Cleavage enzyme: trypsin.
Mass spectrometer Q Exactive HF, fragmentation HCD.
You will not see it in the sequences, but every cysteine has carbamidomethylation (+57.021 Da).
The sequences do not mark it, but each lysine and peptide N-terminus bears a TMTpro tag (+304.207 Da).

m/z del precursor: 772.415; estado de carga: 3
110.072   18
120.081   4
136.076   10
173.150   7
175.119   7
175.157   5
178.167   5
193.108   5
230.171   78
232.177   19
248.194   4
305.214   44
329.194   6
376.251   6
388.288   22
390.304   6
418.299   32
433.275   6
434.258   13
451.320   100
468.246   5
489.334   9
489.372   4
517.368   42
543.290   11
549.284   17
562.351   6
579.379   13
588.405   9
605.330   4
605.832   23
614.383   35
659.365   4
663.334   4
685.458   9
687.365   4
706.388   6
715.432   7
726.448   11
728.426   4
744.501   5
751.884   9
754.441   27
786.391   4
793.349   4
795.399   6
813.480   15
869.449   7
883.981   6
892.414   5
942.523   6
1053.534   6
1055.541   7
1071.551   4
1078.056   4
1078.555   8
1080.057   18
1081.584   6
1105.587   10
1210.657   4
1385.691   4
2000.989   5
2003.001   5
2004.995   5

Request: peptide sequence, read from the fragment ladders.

The precursor has m/z 772.415 and charge 3+, which gives a neutral mass of 2314.223 Da.

y-ion ladder, read starting at the C-terminus, from H2O plus a proton (19.018):
y1 451.320: +432.302 = K(+304.21)
y2 579.379: +128.059 = Q
y3 726.448: +147.069 = F
y4 813.480: +87.032 = S
y5 942.523: +129.043 = E
y6 1105.587: +163.064 = Y
MH+ - last y ion: 1209.64 = an unread stretch

b-ion ladder, read starting at the N-terminus, from a single proton (1.007):
b1 434.258: +433.251 = E with the terminal +304.21
b2 549.284: +115.026 = D
b? 1210.657: +661.373 = an unread stretch

Together the steps give ED[gap 661.373]YESFQK, with each open stretch written as its mass.

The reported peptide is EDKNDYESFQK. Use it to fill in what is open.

661.373 Da is K(tmtpro)ND, whose residues add up to 661.372.
The peptide's calculated mass is 2314.226 Da.

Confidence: 0.99
Fragment assignments: 451.320: y1+, 579.379: y2+, 726.448: y3+, 813.480: y4+, 942.523: y5+, 1105.587: y6+, 883.981: y9++, 434.258: b1+, 549.284: b2+, 1210.657: b5+, 605.832: b5++, 687.365: b6++, 751.884: b7++, 795.399: b8++, 562.351: y2-NH3+, 786.391: b8-H2O++, 120.081: imm F, 136.076: imm Y, 305.214: tag ion